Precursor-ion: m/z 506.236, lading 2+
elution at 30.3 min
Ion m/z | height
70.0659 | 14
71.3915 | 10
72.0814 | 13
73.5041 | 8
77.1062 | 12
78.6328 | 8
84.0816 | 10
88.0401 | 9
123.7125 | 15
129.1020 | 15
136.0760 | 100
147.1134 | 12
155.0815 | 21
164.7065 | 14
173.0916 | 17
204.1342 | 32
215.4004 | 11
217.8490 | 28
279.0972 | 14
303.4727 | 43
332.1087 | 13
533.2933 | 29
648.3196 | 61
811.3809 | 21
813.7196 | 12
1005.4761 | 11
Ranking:
1) EAYDDTLGK, 0.99
PTMs: none
Molecular formula: C43H66N10O18
Calculated monoisotopic mass: 1010.4557 Da
Bond coverage: 5 of 8
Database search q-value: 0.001
Order not shown by the fragments: E1-A2, D5-L7
Ion assignments: 147.11 y1 | 204.13 y2 | 533.29 y5 | 648.32 y6 | 811.38 y7 | 129.10 y1-H2O | 173.09 a2 | 279.10 internal YD | 332.11 internal DDT | 84.08 immonium K-NH3 | 88.04 immonium D | 136.08 immonium Y

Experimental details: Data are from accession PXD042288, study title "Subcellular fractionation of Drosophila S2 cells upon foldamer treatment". Organism of origin: Drosophila melanogaster. The sample: material: cultured cells; medium: Schneider's Drosophila medium; time: 48 h. The digest was prepared with trypsin. Mass spectrometer Q Exactive HF, fragmentation HCD.